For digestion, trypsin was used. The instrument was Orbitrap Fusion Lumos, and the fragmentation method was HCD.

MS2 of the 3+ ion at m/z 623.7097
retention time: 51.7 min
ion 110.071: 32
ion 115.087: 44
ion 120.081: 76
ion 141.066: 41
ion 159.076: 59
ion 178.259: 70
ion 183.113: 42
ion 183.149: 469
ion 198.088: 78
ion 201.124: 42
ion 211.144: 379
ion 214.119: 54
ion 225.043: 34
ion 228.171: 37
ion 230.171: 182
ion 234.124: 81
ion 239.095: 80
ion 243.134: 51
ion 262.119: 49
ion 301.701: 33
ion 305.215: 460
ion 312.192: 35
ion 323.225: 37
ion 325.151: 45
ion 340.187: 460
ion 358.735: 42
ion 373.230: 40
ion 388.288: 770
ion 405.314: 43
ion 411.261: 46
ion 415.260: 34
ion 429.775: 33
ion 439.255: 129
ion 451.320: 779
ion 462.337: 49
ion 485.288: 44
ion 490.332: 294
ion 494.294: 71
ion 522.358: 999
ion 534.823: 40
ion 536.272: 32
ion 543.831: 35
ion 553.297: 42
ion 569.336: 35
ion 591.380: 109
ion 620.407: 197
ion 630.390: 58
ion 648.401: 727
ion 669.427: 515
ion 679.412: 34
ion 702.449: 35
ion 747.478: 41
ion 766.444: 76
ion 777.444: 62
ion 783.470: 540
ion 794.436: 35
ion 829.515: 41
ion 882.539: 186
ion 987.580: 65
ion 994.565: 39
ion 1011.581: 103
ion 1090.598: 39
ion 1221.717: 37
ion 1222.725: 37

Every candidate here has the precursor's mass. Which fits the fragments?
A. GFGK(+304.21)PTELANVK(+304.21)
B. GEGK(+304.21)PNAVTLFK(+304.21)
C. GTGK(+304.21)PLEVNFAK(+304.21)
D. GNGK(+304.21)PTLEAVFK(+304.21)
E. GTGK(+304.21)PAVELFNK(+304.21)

C, peptide GTGK(+304.21)PLEVNFAK(+304.21).

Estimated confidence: 99%
Fragment matches: Imm-F at 120.081; b2-H2O at 141.066; b2 at 159.076; internal-PL-CO at 183.149; b3-H2O at 198.088; internal-PL at 211.144; internal-VN at 214.119; internal-NF-CO at 234.124; internal-LE at 243.134; internal-NF at 262.119; whole tag at 305.215; internal-PLE at 340.187; b5++ at 373.230; b6++ at 429.775; internal-PLEV at 439.255; y1 at 451.320; internal-GK(+304.21)-CO at 462.337; b7-H2O++ at 485.288; internal-GK(+304.21) at 490.332; b7++ at 494.294; y2 at 522.358; b8-H2O++ at 534.823; b8++ at 543.831; internal-PLEVN at 553.297; internal-TGK(+304.21) at 591.380; a4 at 620.407; b4-H2O at 630.390; b4 at 648.401; y3 at 669.427; y4-NH3 at 766.444; y4 at 783.470; y5 at 882.539; b7 at 987.580; y6 at 1011.581; y8 at 1221.717; y8 iso1 at 1222.725